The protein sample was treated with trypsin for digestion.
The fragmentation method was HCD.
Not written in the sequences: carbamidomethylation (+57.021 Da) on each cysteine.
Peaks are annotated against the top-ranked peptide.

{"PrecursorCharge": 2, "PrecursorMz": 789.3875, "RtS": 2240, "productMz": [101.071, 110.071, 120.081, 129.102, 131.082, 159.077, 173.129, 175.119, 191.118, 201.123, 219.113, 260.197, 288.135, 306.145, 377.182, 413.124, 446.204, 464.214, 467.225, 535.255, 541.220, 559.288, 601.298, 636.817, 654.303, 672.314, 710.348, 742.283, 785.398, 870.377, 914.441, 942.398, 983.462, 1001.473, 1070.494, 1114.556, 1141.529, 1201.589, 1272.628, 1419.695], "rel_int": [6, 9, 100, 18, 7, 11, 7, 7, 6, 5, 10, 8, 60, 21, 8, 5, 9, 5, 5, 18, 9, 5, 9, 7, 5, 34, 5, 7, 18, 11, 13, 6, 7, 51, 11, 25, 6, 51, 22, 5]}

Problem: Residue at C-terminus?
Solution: Leucine or isoleucine, i.e. L/I.

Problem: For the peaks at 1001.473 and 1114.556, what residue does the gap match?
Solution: The step is 113.083; leucine or isoleucine (L/I) has residue mass 113.084 and matches it.

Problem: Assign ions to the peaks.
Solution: 110.071 is immonium H, 120.081 is immonium F, 131.082 is a2, 159.077 is b2, 173.129 is internal SL-CO, 191.118 is internal FA-CO, 201.123 is internal SL, 219.113 is internal FA, 260.197 is y2, 288.135 is b3-H2O, 306.145 is b3, 377.182 is b4, 413.124 is internal HCD, 446.204 is b5-H2O, 464.214 is b5, 467.225 is internal SELH, 535.255 is y4, 541.220 is internal HCDK, 559.288 is b6-H2O, 601.298 is y10 2+, 636.817 is y11 2+, 654.303 is y5-H2O, 672.314 is y5, 710.348 is y12 2+, 785.398 is y6, 914.441 is y7, 983.462 is y8-H2O, 1001.473 is y8, 1114.556 is y9, 1201.589 is y10, 1272.628 is y11, 1419.695 is y12

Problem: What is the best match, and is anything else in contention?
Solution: GTFASLSELHCDKL
Certainty: 99%